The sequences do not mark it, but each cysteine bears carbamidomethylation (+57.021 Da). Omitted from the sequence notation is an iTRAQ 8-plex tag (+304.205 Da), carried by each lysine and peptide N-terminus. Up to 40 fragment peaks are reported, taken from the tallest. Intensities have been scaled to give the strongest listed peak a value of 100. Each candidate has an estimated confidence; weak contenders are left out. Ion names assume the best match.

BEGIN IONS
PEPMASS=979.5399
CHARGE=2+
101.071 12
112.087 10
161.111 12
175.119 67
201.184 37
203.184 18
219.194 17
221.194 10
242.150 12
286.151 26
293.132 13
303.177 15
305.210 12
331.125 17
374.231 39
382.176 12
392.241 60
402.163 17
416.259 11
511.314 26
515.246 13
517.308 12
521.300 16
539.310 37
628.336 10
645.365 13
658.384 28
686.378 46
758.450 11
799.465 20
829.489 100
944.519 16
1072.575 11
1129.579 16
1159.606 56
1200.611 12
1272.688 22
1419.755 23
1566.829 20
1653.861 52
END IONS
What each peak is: 175.12 y(1), 303.18 y(2), 416.26 y(3), 517.31 y(4), 645.37 y(5), 758.45 y(6), 829.49 y(7), 944.52 y(8), 1072.58 y(9), 1159.61 y(10), 1272.69 y(11), 1419.76 y(12), 1566.83 y(13), 392.24 b(1), 539.31 b(2), 686.38 b(3), 799.47 b(4), 1129.58 b(7), 1200.61 b(8), 286.15 y(2)-NH3, 628.34 y(5)-NH3, 521.30 b(2)-H2O, 511.31 a(2), 658.38 a(3), 242.15 int. IQ, 331.13 int. SQD, 402.16 int. SQDA, 101.07 imm Q, 112.09 imm R-NH3, 305.21 cleaved tag
Proposed peptide: SFFISQDAIQTIQR
Match confidence: confident, 99%
Matched intensity: 77%
Bonds covered: 13 of 13
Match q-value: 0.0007
Observed mass: 1957.065 Da

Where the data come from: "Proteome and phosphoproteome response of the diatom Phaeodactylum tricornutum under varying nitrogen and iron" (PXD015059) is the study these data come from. Sample: Phaeodactylum tricornutum. enzyme=trypsin. Note that the instrument was LTQ Orbitrap Velos.